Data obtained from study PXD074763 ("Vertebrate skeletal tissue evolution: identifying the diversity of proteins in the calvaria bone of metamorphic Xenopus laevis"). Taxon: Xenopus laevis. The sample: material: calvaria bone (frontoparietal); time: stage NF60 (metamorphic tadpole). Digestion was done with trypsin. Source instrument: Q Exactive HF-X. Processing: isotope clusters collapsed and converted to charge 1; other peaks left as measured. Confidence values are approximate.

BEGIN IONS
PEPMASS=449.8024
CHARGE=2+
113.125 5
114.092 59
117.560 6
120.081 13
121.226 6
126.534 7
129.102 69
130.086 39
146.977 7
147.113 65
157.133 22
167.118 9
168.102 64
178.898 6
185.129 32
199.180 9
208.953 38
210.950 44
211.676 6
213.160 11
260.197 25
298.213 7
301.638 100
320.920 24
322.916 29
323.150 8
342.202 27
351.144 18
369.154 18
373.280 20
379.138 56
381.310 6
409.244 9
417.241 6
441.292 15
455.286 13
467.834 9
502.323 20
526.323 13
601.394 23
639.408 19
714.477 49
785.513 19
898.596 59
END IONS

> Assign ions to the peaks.
y1 +K at 147.113; y2 +L at 260.197; y3 +L at 373.280; y5 +DL at 601.394; y6 +L at 714.477; b2 +AL at 185.129; b3 +L at 298.213; b5 +DL at 526.323; b6 +L at 639.408; y1-H2O at 129.102; y1-NH3 at 130.086; b2-H2O at 167.118; a2 at 157.133; precursor-NH3++ at 441.292; precursor at 898.596; LLD internal at 342.202; LLDL internal at 455.286

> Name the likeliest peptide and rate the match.
ALLDLLLK (98%)

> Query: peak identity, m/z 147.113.
m/z 147.113: y1, the last residue (K), charge 1+.

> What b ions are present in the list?
b2, b3, b5 and b6.

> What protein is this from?
Protein ALKAL-like (LOC121395158, A0A1L8FT02), residues 35 to 42.